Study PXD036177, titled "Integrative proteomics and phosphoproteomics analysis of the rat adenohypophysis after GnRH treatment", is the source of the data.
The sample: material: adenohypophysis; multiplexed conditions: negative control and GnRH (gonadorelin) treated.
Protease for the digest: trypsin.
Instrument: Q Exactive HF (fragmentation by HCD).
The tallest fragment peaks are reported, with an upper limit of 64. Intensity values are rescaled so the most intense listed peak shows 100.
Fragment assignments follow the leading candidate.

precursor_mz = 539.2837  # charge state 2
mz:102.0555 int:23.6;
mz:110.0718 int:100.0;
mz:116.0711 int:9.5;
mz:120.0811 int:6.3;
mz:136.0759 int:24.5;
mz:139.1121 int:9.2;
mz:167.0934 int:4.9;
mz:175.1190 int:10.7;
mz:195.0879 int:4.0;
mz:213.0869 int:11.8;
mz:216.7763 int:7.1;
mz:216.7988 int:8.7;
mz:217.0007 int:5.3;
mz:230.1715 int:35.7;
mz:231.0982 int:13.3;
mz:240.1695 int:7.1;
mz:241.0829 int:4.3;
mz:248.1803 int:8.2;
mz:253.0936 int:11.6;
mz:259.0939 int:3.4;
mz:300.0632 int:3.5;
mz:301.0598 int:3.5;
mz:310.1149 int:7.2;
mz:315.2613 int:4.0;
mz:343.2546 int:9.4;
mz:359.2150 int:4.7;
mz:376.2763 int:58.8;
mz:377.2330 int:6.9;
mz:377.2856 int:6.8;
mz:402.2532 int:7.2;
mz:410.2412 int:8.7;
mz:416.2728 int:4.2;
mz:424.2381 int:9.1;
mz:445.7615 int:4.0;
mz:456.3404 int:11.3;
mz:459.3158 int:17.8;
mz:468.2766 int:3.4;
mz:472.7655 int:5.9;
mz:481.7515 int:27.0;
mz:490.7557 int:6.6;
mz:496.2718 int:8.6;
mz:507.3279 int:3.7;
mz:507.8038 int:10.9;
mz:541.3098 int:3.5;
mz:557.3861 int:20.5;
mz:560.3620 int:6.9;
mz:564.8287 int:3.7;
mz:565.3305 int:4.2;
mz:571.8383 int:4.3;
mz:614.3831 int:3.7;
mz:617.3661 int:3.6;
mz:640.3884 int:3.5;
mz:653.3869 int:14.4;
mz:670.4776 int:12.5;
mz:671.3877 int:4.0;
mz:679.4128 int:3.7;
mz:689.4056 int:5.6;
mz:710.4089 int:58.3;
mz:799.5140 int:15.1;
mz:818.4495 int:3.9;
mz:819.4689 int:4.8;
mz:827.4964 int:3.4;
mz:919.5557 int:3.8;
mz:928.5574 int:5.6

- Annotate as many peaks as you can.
  116.07 y1 +P
231.10 y2 +D
653.39 b3 +[+229.1629]-FYI
710.41 b4 +G
424.24 b5²⁺ +H
481.75 b6²⁺ +D
213.09 y2-H2O
310.11 internal GHD
110.07 imm. H
120.08 imm. F
136.08 imm. Y
230.17 tag ion

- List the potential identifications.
  [+229.1629]-FYIGHDP
Match confidence: strong

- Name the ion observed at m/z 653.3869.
  The signal at m/z 653.3869 is annotated b3: the first 3 residues (FYI), charge 1+.

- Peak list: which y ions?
  y1 and y2.

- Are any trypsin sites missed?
  None were missed.

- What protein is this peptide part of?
  NADH dehydrogenase [ubiquinone] 1 alpha subcomplex subunit 6 (Ndufa6, D4A3V2), residues 124 to 130.